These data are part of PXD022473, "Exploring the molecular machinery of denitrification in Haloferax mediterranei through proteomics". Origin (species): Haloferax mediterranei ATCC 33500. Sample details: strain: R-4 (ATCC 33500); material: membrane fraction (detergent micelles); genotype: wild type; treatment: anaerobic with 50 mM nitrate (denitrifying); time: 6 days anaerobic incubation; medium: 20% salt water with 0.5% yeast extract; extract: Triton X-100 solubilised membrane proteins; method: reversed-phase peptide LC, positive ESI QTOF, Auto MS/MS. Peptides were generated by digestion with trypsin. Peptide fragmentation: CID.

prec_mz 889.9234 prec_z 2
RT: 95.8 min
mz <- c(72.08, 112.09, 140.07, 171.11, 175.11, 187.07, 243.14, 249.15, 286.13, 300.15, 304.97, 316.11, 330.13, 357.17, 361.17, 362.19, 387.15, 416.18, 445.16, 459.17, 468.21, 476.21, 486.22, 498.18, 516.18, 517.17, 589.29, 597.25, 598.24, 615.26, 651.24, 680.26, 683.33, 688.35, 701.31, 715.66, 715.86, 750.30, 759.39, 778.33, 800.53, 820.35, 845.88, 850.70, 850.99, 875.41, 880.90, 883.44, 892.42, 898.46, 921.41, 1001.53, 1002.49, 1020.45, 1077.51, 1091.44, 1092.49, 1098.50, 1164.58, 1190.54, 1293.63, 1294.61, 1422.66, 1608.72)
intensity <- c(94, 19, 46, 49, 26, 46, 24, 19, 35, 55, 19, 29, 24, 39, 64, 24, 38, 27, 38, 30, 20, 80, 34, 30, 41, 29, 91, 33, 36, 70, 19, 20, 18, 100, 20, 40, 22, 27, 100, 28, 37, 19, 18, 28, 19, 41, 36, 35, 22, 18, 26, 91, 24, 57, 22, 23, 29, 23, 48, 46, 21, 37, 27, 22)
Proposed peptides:
- VADAEEYLEAVIDGER [confident]
Mods: none
Monoisotopic mass: 1777.8370 Da
Precursor error: -2.7 ppm
Backbone bonds with an ion: 10 of 15
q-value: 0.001
Protein's organism: Haloferax mediterranei
Order taken from the database: V1-A2, D3-A4, L8-E9, G14-R16
Peak assignments:
immonium V 72.08
immonium R-NH3 112.09
b2 171.11
internal AD 187.07
internal EAV 300.15
internal DAE 316.11
b4 357.17
y3 361.17
internal ADAE 387.15
b5-H2O 468.21
y4 476.21
b5 486.22
y5 589.29
b6-H2O 597.25
b6 615.26
y6 688.35
y7 759.39
b7 778.33
prec-H2O 2+ 880.90
y9 1001.53
b9 1020.45
y10 1164.58
b11 1190.54
y11 1293.63
y12 1422.66
y14 1608.72